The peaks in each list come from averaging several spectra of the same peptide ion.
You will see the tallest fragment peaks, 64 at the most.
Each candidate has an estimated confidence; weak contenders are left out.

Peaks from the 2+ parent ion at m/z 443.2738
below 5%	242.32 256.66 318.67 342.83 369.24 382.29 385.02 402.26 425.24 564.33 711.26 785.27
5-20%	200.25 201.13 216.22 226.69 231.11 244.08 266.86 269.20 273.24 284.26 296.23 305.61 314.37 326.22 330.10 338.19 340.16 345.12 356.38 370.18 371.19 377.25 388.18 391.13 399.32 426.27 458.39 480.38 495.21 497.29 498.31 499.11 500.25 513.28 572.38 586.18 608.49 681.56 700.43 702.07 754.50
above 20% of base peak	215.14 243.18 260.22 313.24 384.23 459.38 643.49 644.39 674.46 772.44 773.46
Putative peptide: LEAIAQIK [firm]
Elemental formula: C40H72N10O12
Matched intensity: 53%
Bonds covered: 6 of 7
From protein: Uncharacterized protein YhiI (yhiI, P37626)
Residues: 88-95
Identified fragments:
260.22 → y2
388.18 → y3
459.38 → y4
572.38 → y5
643.49 → y6
772.44 → y7
243.18 → b2
498.31 → b5
370.18 → y3-H2O
754.50 → y7-H2O
296.23 → b3-H2O
480.38 → b5-H2O
215.14 → a2
399.32 → a4
644.39 → y6 13C

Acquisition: The sample was prepared from Escherichia coli. Fragmentation = HCD. Low-resolution MS/MS; allow 0.5 m/z on fragment masses.